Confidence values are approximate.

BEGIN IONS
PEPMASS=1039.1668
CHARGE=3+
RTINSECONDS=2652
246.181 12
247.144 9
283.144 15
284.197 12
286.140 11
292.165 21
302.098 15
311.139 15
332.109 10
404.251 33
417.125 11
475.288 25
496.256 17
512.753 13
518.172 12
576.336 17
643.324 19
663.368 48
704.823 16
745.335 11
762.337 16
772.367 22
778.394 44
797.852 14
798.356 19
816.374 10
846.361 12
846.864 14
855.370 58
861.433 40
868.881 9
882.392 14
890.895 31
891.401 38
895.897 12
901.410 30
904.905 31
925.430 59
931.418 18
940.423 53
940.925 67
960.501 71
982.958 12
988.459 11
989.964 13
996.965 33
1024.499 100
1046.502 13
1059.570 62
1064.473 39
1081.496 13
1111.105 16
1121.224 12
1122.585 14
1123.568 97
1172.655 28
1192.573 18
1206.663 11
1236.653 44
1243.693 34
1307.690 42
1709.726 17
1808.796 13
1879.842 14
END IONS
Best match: KYGFFEEYKTDDADVAIVVM(+15.99)N(+0.98)STAGTVK, 99%
Molecular formula: C139H211N31O48S
Precursor mass error: +1.4 ppm
Matched intensity: 85%
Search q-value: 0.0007
Protein's organism: Acetivibrio thermocellus
Precursor neutral mass: 3114.479 Da
Residues the ladder does not order: K1-Y2, G3-F4, T10-D11, G25-T26, V27-K28
Fragment assignments: 1024.50 y10+, 1123.57 y11+, 960.50 y10-CH4SO+, 940.93 b16++ isotope, 1059.57 y11-CH4SO+, 925.43 y9+, 855.37 b14++, 940.42 b16++, 663.37 y7+, 1236.65 y12+, 778.39 y8+, 1307.69 y13+, 861.43 y9-CH4SO+, 1064.47 b8+, 1243.69 y13-CH4SO+, 996.97 b17++, 404.25 y4+, 904.91 b15++, 901.41 b7+, 1172.66 y12-CH4SO+, 475.29 y5+, 772.37 b6+, 292.17 b2+, 798.36 b13++ isotope, 643.32 b5+, 1192.57 b9+, 931.42 b16-H2O++, 496.26 b4+, 1709.73 b14+, 576.34 y6+, 704.82 b11++, 762.34 b12++, 302.10 internal DDA, 797.85 b13++, 846.86 b14-NH3++, 1879.84 b16+, 1046.50 b18++, 512.75 y10++, 1808.80 b15+, 895.90 b15-H2O++, 846.36 b14-H2O++, 246.18 y2+, 284.20 internal VAI, 417.13 internal DDAD, 286.14 internal ADV, 988.46 b17-NH3++, 332.11 internal TDD

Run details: Conditions of this sample: organism: SEM1b microbial consortium (Ruminiclostridium thermocellum, Coprothermobacter proteolyticus, Methanothermobacter thermautotrophicus and others); material: cells from culture; medium: spruce cellulose medium; time: 23 h. Proteins were digested with trypsin. Acquired on Q Exactive with HCD.